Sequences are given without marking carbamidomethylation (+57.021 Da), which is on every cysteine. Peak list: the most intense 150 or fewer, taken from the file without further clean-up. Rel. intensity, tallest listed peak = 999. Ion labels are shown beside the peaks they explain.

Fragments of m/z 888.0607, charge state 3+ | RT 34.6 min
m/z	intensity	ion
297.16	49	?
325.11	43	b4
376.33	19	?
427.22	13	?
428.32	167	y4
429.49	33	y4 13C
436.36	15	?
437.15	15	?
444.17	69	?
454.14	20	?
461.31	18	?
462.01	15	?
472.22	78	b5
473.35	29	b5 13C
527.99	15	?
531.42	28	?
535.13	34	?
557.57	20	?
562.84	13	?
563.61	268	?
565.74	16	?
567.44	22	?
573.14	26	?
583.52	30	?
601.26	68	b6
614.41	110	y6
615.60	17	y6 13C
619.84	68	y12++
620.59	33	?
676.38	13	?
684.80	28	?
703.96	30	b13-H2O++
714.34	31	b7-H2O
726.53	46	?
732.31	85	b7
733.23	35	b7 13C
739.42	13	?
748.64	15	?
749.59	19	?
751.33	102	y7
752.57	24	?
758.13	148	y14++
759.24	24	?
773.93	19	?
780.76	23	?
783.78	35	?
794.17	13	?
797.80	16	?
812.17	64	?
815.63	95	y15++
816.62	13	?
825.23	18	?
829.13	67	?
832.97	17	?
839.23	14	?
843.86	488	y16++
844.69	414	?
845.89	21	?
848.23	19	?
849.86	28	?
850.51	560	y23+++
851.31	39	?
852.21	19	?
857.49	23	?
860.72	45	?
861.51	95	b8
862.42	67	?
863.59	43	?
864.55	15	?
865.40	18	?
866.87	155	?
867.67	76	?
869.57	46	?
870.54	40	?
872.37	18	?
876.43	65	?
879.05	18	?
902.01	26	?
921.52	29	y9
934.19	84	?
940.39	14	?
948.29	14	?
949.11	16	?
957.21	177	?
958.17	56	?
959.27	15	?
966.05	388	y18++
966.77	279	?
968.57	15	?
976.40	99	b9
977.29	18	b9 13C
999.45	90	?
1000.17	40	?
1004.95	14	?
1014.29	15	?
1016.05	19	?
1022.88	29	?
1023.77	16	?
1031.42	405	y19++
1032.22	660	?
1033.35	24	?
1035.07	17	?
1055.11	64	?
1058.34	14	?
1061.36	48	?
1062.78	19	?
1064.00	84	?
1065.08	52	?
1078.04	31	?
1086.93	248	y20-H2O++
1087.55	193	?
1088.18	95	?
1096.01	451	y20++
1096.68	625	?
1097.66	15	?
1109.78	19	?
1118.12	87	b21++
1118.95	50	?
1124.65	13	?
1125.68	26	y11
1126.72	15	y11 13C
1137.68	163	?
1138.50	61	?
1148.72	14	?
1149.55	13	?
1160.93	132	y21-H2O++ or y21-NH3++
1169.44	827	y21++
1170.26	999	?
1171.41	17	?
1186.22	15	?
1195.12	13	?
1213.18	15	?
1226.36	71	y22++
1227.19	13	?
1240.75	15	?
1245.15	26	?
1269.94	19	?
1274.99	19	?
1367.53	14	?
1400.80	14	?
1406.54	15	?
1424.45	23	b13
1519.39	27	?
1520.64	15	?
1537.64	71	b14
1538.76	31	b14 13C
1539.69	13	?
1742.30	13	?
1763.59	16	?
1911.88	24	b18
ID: GGPIFEMEDGDM(ox)EIGM(ox)GIHGEPGVR [99%]
Mods: oxidation on M12 and oxidation on M16 | Calculated monoisotopic mass: 2661.1509 Da | Explained intensity: 43% | Bonds covered: 16 of 24 | Neutral mass: 2661.160 Da | Residues whose order the peaks leave open: M12-E13, G15-M16, G17-I18, G20-E21, P22-R25

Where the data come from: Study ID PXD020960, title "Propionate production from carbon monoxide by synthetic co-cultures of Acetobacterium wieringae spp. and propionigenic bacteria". The study's record names Acetobacterium wieringae and Anaerotignum neopropionicum DSM 3847. The sample: strain: Acetobacterium wieringae strain JM + Anaerotignum neopropionicum DSM 3847; material: cell pellet; treatment: carbon monoxide with 20 mM acetate; medium: basal medium with 1 mM formate, 0.1 g/L yeast extract, 20 mM acetate, CO/N2/CO2 (50:30:20) headspace; time: day 15; extract: SDS lysate, in-gel trypsin digest; fraction: gel slice 2. The enzyme used for digestion was trypsin. Acquired on LTQ Orbitrap with CID. Fragments were measured at unit resolution, so match them within 0.5 m/z.